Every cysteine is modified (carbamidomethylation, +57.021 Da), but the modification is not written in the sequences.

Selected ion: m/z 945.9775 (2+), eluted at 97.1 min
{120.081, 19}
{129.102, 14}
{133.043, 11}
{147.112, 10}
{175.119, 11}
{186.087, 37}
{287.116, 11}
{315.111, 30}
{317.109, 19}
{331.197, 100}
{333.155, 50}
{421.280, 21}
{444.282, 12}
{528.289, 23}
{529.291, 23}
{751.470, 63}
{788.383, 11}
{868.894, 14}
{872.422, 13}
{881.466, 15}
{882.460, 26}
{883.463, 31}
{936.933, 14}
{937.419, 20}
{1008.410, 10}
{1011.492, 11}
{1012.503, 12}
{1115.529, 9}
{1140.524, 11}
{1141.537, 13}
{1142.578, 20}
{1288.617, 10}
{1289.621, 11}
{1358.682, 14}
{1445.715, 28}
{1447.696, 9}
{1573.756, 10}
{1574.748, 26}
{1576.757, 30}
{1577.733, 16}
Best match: ANFLSSEDFEPPLIPSK
Reliability: 0.99
Other possibilities: n/a
PTMs: none
Chemical formula: C87H131N19O28
Calculated mass: 1889.9411 Da
Matched intensity: 44%
Backbone bonds with an ion: 8 of 16
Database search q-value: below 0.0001
Stretches of unproven order: A1-N2, S6-E10, P11-L13, P15-S16
Peak assignments:
{120.081, 19} (F immonium)
{129.102, 14} (y1-H2O)
{133.043, 11} (?)
{147.112, 10} (y1)
{175.119, 11} (?)
{186.087, 37} (b2)
{287.116, 11} (?)
{315.111, 30} (?)
{317.109, 19} (?)
{331.197, 100} (y3)
{333.155, 50} (b3)
{421.280, 21} (PPLI internal)
{444.282, 12} (y4)
{528.289, 23} (?)
{529.291, 23} (?)
{751.470, 63} (y7)
{788.383, 11} (?)
{868.894, 14} (?)
{872.422, 13} (?)
{881.466, 15} (?)
{882.460, 26} (?)
{883.463, 31} (?)
{936.933, 14} (?)
{937.419, 20} (?)
{1008.410, 10} (?)
{1011.492, 11} (?)
{1012.503, 12} (?)
{1115.529, 9} (?)
{1140.524, 11} (?)
{1141.537, 13} (?)
{1142.578, 20} (?)
{1288.617, 10} (?)
{1289.621, 11} (?)
{1358.682, 14} (y12)
{1445.715, 28} (y13)
{1447.696, 9} (?)
{1573.756, 10} (?)
{1574.748, 26} (?)
{1576.757, 30} (?)
{1577.733, 16} (?)

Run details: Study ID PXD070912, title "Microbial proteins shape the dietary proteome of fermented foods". The sample: material: tempeh; extract: SDS lysate, S-Trap tryptic peptides. The proteins were cleaved with trypsin. Spectra were recorded on Orbitrap Exploris 480 using HCD fragmentation.